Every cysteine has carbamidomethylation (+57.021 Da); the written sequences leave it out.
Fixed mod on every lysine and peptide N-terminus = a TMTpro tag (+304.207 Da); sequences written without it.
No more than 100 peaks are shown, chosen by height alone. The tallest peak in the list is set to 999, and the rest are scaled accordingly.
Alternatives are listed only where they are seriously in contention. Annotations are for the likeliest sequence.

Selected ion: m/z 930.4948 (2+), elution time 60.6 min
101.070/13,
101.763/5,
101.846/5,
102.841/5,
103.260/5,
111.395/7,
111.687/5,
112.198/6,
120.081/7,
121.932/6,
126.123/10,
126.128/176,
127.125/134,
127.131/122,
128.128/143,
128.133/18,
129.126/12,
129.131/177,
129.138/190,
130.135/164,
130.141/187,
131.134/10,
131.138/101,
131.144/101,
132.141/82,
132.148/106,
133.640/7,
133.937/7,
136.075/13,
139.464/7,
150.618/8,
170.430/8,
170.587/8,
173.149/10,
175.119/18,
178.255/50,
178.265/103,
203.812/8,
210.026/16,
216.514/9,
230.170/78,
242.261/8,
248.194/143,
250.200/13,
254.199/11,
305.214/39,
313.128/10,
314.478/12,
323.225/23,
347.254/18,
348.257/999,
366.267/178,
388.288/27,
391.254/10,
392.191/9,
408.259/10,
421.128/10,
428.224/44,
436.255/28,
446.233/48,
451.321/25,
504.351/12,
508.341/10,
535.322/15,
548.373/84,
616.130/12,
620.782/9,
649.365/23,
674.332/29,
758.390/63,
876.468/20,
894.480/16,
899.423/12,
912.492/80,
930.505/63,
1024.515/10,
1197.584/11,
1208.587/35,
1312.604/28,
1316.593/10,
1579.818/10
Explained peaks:
y1	451.321
y2	548.373
b1	436.255
b2	535.322
b3	649.365
b8	1197.584
b9	1312.604
a1	408.259
cleaved tag	305.214
tag reporter	126.123
tag reporter	126.128
tag reporter	127.125
tag reporter	127.131
tag reporter	128.128
tag reporter	128.133
tag reporter	129.126
tag reporter	129.131
tag reporter	129.138
tag reporter	130.135
tag reporter	130.141
tag reporter	131.134
tag reporter	131.138
tag reporter	131.144
tag reporter	132.141
tag reporter	132.148
ID: MVNLSGCMDPK
Conf.: 90%
Close rivals: n/a
Mods: only the fixed ones | Formula: C66[13C]14H136N16[15N]4O23S3 | Precursor error: +8.1 ppm | Explained intensity: 46% | Bond coverage: 6 of 10 | Source protein: Ubiquitin-like modifier-activating enzyme ATG7 (Atg7, Q9D906) | Protein positions: 312-322 | Protein's organism: Mus musculus | Neutral mass: 1858.975 Da | Stretches of unproven order: L4-M8

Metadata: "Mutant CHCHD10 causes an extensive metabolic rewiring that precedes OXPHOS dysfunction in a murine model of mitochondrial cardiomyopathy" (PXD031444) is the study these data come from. Sample: Mus musculus. Experimental condition: material: heart. Proteolytic enzyme: trypsin. MS instrument: Orbitrap Fusion Lumos | fragmentation: HCD.